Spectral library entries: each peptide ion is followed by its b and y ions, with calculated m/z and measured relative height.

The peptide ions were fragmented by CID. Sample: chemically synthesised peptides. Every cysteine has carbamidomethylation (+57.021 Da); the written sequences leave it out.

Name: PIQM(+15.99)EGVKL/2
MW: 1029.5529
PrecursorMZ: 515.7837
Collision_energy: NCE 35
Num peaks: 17
211.144 24 b2
260.197 38 y2
339.203 18 b3
359.265 3 y3
410.715 5 y7^2
416.287 15 y4
450.236 8 b8^2
467.257 9 y8^2
486.238 7 b4
545.329 7 y5
615.281 17 b5
672.302 12 b6
692.365 21 y6
771.371 100 b7
820.423 76 y7
899.466 7 b8
933.507 12 y8

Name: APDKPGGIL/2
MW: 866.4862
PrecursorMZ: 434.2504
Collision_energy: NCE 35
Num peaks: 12
132.102 3 y1
169.097 5 b2
284.124 3 b3
368.703 15 b8^2
398.732 100 y8^2
412.219 4 b4
456.282 5 y5
584.377 3 y6
623.315 3 b7
699.404 25 y7
736.399 19 b8
796.456 3 y8

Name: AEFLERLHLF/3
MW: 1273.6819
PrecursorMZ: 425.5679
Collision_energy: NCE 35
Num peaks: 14
166.086 5 y1
201.087 33 b2
279.170 4 y2
343.211 2 y5^2
348.155 3 b3
407.732 4 y6^2
416.229 2 y3
464.274 24 y7^2
498.767 6 b8^2
529.313 2 y4
537.808 100 y8^2
555.309 7 b9^2
602.330 23 y9^2
685.414 1 y5

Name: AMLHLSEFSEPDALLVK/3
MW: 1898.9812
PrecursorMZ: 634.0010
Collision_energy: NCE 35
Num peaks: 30
246.181 2 y2
359.265 3 y3
378.237 52 y7^2
442.758 2 y8^2
465.231 6 b8^2
472.349 2 y4
486.274 4 y9^2
508.747 5 b9^2
543.386 5 y5
559.808 14 y10^2
566.312 1 b5
573.268 55 b10^2
621.795 9 b11^2
624.330 12 y11^2
653.344 1 b6
658.413 5 y6
679.308 1 b12^2
714.827 2 b13^2
755.466 100 y7
771.369 2 b14^2
782.387 6 b7
792.917 2 y14^2
827.911 6 b15^2
849.459 17 y15^2
877.445 8 b16^2
884.509 6 y8
929.455 8 b8
971.541 4 y9
1016.487 5 b9
1145.530 18 b10

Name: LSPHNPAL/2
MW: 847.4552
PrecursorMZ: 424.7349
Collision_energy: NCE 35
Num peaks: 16
132.102 8 y1
201.123 20 b2
203.139 6 y2
300.192 10 y3
323.669 13 b6^2
324.677 15 y6^2
359.188 100 b7^2
368.193 16 y7^2
414.235 6 y4
435.235 2 b4
549.278 10 b5
551.294 1 y5
646.331 4 b6
648.346 51 y6
717.368 27 b7
735.378 6 y7

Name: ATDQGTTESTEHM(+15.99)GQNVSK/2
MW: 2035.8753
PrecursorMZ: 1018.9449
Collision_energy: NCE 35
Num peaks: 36
333.213 16 y3
416.178 4 b4
447.256 31 y4
473.199 4 b5
523.240 4 y9^2
574.247 7 b6
575.315 2 y5
632.336 64 y6
675.294 11 b7
732.325 27 y13^2
779.372 62 y7
782.849 27 y14^2
804.337 9 b8
811.360 38 y15^2
852.842 44 b16^2
875.389 91 y16^2
891.369 9 b9
902.376 80 b17^2
916.431 84 y8
932.903 69 y17^2
945.892 24 b18^2
983.426 18 y18^2
992.417 36 b10
1045.473 24 y9
1121.459 7 b11
1146.521 18 y10
1233.553 100 y11
1258.518 44 b12
1362.595 58 y12
1405.554 22 b13
1463.643 31 y13
1564.691 4 y14
1590.634 16 b15
1621.712 11 y15
1704.677 11 b16
1803.745 18 b17

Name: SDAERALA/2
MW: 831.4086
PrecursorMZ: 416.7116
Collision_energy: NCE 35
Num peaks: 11
203.139 26 y2
274.176 11 y3
315.682 13 y6^2
372.188 100 b7^2
373.196 2 y7^2
403.146 4 b4
430.277 8 y4
559.320 20 y5
630.357 61 y6
743.368 24 b7
745.384 1 y7

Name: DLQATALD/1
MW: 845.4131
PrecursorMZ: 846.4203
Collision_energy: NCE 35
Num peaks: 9
357.177 2 b3
419.214 1 y4
428.214 3 b4
490.251 3 y5
529.262 9 b5
600.299 37 b6
618.309 2 y6
713.383 100 b7
731.393 2 y7

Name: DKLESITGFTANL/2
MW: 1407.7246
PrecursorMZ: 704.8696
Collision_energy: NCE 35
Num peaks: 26
244.129 2 b2
246.145 11 y2
317.182 4 y3
357.213 3 b3
418.230 21 y4
422.724 2 b8^2
486.256 19 b4
546.782 6 b10^2
565.298 9 y5
573.288 16 b5
582.301 9 b11^2
622.320 26 y6
639.322 40 b12^2
647.356 5 y12^2
686.372 100 b6
723.367 53 y7
787.420 32 b7
836.451 8 y8
844.441 10 b8
923.483 24 y9
991.509 62 b9
1052.526 5 y10
1092.557 16 b10
1163.594 23 b11
1165.610 9 y11
1277.637 2 b12

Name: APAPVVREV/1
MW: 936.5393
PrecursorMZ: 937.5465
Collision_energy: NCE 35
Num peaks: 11
337.187 5 b4
403.230 8 y3
436.255 24 b5
502.298 10 y4
535.324 23 b6
601.367 3 y5
691.425 86 b7
698.420 100 y6
769.457 63 y7
820.468 84 b8
866.509 8 y8

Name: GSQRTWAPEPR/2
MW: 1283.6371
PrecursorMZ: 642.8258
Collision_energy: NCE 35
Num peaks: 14
272.172 56 y2
273.119 6 b3
429.220 2 b4
498.267 7 y4
569.304 5 y5
570.799 5 y9^2
614.315 3 y10^2
716.347 2 b6
755.383 5 y6
787.385 8 b7
856.431 6 y7
884.437 1 b8
1013.480 100 b9
1110.533 1 b10

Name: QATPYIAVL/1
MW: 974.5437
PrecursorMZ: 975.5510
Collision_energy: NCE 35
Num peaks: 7
415.292 3 y4
561.267 7 b5
674.351 33 b6
675.408 72 y6
745.388 28 b7
776.455 21 y7
844.456 100 b8